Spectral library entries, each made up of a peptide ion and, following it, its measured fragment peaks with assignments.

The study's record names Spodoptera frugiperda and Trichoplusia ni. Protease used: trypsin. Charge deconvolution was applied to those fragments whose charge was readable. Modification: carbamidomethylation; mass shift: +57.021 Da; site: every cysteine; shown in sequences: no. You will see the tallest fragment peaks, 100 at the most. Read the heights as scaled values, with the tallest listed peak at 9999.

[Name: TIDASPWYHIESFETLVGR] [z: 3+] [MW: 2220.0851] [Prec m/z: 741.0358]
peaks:
[120.081,110] = Imm-F
[136.076,273] = Imm-Y
[142.123,280]
[143.118,313]
[149.045,127]
[159.078,215] = int AS
[159.092,145] = Imm-W
[175.119,323] = y1+
[185.093,107] = int SP
[187.071,327] = int DA
[187.144,9999] = a2+
[215.117,137] = y2-NH3+
[215.139,1412] = b2+
[223.156,162] = int HI-CO
[229.119,404] = int ID
[232.140,278] = y2+
[251.151,139] = int HI
[256.145,533] = int PW-CO
[273.134,274] = int YH-CO
[274.104,115] = int DAS
[281.051,140]
[284.140,1067] = int PW
[299.062,968]
[301.131,460] = int YH
[301.165,131]
[330.167,878] = b3+
[331.209,398] = y3+
[341.018,162]
[344.978,105]
[355.072,348]
[359.030,449]
[371.169,283] = int SPW
[414.217,125] = int YHI
[415.037,344]
[444.295,138] = y4+
[447.205,748] = int PWY
[487.216,139]
[515.202,102]
[529.241,102]
[545.345,670] = y5+
[556.276,288]
[557.233,318]
[584.262,608] = int PWYH
[671.293,140]
[674.383,386] = y6+
[677.364,404]
[697.352,301]
[720.308,136]
[821.452,384] = y7+
[829.371,138]
[857.352,482]
[902.457,147]
[908.486,1922] = y8+
[945.498,112]
[970.448,313]
[1005.481,456]
[1019.529,147]
[1032.528,115]
[1037.527,4963] = y9+
[1039.516,507]
[1150.610,5078] = y10+
[1168.603,145]
[1169.588,113]
[1287.669,8280] = y11+
[1450.734,3735] = y12+
[1636.824,1131] = y13+
[1638.812,136]
[1733.865,5937] = y14+
[1733.891,148]
[1820.891,2012] = y15+
[1873.937,265] = y16-H2O+
[1891.924,1120] = y16+
[1989.956,1041] = b17+
[2006.962,6083] = y17+
$$$$
Est. probability: 99%